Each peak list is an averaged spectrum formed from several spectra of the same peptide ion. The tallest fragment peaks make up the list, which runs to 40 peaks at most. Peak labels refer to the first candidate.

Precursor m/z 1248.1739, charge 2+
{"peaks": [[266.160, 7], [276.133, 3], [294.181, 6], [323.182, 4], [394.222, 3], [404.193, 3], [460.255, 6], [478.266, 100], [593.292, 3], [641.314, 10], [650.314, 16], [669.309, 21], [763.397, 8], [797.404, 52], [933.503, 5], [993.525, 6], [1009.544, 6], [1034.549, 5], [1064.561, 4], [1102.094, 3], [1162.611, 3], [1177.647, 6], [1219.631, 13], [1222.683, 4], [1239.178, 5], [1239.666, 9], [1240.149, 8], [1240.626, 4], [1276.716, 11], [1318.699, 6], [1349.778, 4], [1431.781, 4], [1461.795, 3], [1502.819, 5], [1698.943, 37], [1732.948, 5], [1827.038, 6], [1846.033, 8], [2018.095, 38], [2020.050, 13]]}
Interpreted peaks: 294.181: y2 +FK; 478.266: y4 +PS; 593.292: y5 +D; 650.314: y6 +G; 763.397: y7 +I; 933.503: y9 +GL; 1034.549: y10 +T; 1162.611: y12 +GA; 1219.631: y13 +G; 1318.699: y14 +V; 1431.781: y15 +L; 1502.819: y16 +A; 1698.943: y18 +PV; 1827.038: y19 +K; 276.133: b2 +FQ; 404.193: b3 +Q; 669.309: b6 +AGH; 797.404: b7 +K; 993.525: b9 +PV; 1064.561: b10 +A; 1177.647: b11 +L; 1276.716: b12 +V; 1461.795: b15 +GGA; 1732.948: b18 +TGL; 1846.033: b19 +I; 2018.095: b21 +GD; 1009.544: b21(2+); 460.255: y4-H2O; 1102.094: y23-NH3(2+); 641.314: a6; 1239.178: precursor-H2O(2+); 1239.666: precursor-NH3(2+); 266.160: int. HK; 323.182: int. GHK; 394.222: int. AGHK; 1240.149: precursor-NH3(2+) M+1
Putative peptide: FQQAGHKPVALVGGATGLIGDPSFK (99%)
Chemical formula: C114H179N31O32; Calculated monoisotopic mass: 2494.3332 Da; Share of listed intensity explained: 94%; Backbone bonds with an ion: 16 of 24; Source protein: Tyrosine--tRNA ligase (tyrS, P0AGJ9); Residues: 61-85; Protein's organism: Escherichia coli; Residues whose order the peaks leave open: F1-Q2, A4-H6, P8-V9, G14-A15, G17-L18, P22-S23, F24-K25

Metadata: The sample was prepared from Escherichia coli. Acquired with HCD fragmentation.